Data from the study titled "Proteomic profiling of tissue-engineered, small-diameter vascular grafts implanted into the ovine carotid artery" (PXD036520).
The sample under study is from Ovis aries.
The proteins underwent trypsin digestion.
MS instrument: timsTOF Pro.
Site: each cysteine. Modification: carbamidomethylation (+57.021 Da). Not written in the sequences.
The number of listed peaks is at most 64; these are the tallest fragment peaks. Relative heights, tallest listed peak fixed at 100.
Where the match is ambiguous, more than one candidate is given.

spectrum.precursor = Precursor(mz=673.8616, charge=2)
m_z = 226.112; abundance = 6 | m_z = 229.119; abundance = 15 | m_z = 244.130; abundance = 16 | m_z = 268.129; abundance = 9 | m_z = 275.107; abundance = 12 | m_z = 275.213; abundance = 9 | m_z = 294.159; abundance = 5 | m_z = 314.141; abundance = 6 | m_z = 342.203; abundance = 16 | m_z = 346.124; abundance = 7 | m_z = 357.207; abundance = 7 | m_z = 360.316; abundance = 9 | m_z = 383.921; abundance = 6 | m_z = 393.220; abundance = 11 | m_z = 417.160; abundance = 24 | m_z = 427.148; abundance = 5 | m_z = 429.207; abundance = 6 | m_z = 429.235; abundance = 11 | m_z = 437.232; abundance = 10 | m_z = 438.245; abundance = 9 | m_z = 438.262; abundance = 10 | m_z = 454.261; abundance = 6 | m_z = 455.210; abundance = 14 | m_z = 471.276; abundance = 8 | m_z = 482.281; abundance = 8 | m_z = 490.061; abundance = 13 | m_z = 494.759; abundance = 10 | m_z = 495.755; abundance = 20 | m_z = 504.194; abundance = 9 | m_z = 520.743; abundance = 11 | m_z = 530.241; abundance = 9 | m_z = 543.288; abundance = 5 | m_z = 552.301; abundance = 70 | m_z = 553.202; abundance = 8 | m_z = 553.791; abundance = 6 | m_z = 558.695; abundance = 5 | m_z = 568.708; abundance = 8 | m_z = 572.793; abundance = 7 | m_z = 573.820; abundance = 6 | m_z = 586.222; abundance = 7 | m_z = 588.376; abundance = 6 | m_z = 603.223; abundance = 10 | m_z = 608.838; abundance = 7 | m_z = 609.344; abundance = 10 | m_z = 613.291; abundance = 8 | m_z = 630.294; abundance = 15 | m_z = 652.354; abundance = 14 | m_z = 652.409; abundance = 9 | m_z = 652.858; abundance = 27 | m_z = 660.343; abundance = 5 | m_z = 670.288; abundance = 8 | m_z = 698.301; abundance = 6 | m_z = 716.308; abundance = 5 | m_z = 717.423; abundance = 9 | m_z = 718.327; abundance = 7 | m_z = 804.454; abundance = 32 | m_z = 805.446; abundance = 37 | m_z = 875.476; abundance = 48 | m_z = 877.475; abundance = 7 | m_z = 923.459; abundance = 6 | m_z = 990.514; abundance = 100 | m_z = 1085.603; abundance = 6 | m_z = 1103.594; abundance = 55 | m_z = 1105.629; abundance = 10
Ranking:
1) (carb)-SLLDASEEAIKK - 65%
Assigned peaks:
m_z = 226.112; abundance = 6; label = ? | m_z = 229.119; abundance = 15; label = int LD | m_z = 244.130; abundance = 16; label = b(2) | m_z = 268.129; abundance = 9; label = ? | m_z = 275.107; abundance = 12; label = ? | m_z = 275.213; abundance = 9; label = y(2) | m_z = 294.159; abundance = 5; label = ? | m_z = 314.141; abundance = 6; label = ? | m_z = 342.203; abundance = 16; label = int LLD | m_z = 346.124; abundance = 7; label = int SEE | m_z = 357.207; abundance = 7; label = b(3) | m_z = 360.316; abundance = 9; label = ? | m_z = 383.921; abundance = 6; label = ? | m_z = 393.220; abundance = 11; label = ? | m_z = 417.160; abundance = 24; label = int ASEE | m_z = 427.148; abundance = 5; label = ? | m_z = 429.207; abundance = 6; label = ? | m_z = 429.235; abundance = 11; label = y(8)-H2O 2+ | m_z = 437.232; abundance = 10; label = ? | m_z = 438.245; abundance = 9; label = y(8) 2+ | m_z = 438.262; abundance = 10; label = ? | m_z = 454.261; abundance = 6; label = ? | m_z = 455.210; abundance = 14; label = ? | m_z = 471.276; abundance = 8; label = ? | m_z = 482.281; abundance = 8; label = ? | m_z = 490.061; abundance = 13; label = ? | m_z = 494.759; abundance = 10; label = ? | m_z = 495.755; abundance = 20; label = y(9) 2+ | m_z = 504.194; abundance = 9; label = ? | m_z = 520.743; abundance = 11; label = ? | m_z = 530.241; abundance = 9; label = ? | m_z = 543.288; abundance = 5; label = b(5) | m_z = 552.301; abundance = 70; label = y(10) 2+ | m_z = 553.202; abundance = 8; label = ? | m_z = 553.791; abundance = 6; label = ? | m_z = 558.695; abundance = 5; label = ? | m_z = 568.708; abundance = 8; label = ? | m_z = 572.793; abundance = 7; label = ? | m_z = 573.820; abundance = 6; label = ? | m_z = 586.222; abundance = 7; label = ? | m_z = 588.376; abundance = 6; label = y(5) | m_z = 603.223; abundance = 10; label = ? | m_z = 608.838; abundance = 7; label = y(11) 2+ | m_z = 609.344; abundance = 10; label = y(11) 2+ 13C | m_z = 613.291; abundance = 8; label = ? | m_z = 630.294; abundance = 15; label = ? | m_z = 652.354; abundance = 14; label = ? | m_z = 652.409; abundance = 9; label = ? | m_z = 652.858; abundance = 27; label = ? | m_z = 660.343; abundance = 5; label = ? | m_z = 670.288; abundance = 8; label = ? | m_z = 698.301; abundance = 6; label = ? | m_z = 716.308; abundance = 5; label = ? | m_z = 717.423; abundance = 9; label = y(6) | m_z = 718.327; abundance = 7; label = ? | m_z = 804.454; abundance = 32; label = y(7) | m_z = 805.446; abundance = 37; label = ? | m_z = 875.476; abundance = 48; label = y(8) | m_z = 877.475; abundance = 7; label = ? | m_z = 923.459; abundance = 6; label = ? | m_z = 990.514; abundance = 100; label = y(9) | m_z = 1085.603; abundance = 6; label = y(10)-H2O | m_z = 1103.594; abundance = 55; label = y(10) | m_z = 1105.629; abundance = 10; label = ?